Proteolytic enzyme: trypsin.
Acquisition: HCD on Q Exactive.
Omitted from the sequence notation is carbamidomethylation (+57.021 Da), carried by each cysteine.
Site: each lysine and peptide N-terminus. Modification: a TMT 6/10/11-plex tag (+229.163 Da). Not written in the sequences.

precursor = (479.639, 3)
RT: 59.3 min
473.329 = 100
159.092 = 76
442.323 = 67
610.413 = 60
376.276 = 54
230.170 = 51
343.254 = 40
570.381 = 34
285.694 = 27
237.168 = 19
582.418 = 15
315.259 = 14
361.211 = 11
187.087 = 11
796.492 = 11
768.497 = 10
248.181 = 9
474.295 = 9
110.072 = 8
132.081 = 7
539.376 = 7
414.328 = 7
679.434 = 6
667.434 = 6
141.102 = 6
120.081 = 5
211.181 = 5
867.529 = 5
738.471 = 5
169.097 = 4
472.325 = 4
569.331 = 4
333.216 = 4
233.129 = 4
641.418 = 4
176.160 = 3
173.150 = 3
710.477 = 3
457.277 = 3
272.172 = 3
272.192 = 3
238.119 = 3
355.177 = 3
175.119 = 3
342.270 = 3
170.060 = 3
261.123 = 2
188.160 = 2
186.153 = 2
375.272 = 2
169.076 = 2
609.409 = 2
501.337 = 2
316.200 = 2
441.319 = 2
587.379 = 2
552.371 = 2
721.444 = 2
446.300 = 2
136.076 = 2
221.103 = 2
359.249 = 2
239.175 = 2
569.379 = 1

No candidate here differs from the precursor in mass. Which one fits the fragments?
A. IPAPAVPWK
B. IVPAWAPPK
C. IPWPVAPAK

It's B: IVPAWAPPK.

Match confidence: 99%
Labelled peaks: y_1 (376.276); y_2 (473.329); y_2++ (237.168); y_3 (570.381); y_3++ (285.694); y_4 (641.418); b_1 (343.254); b_2 (442.323); b_3 (539.376); b_4 (610.413); b_5 (796.492); b_6 (867.529); y_1-NH3 (359.249); y_3-H2O (552.371); a_1 (315.259); a_2 (414.328); a_4 (582.418); a_5 (768.497); int PA-CO (141.102); int PA (169.097); int PAW (355.177); immonium W (159.092); whole tag (230.170)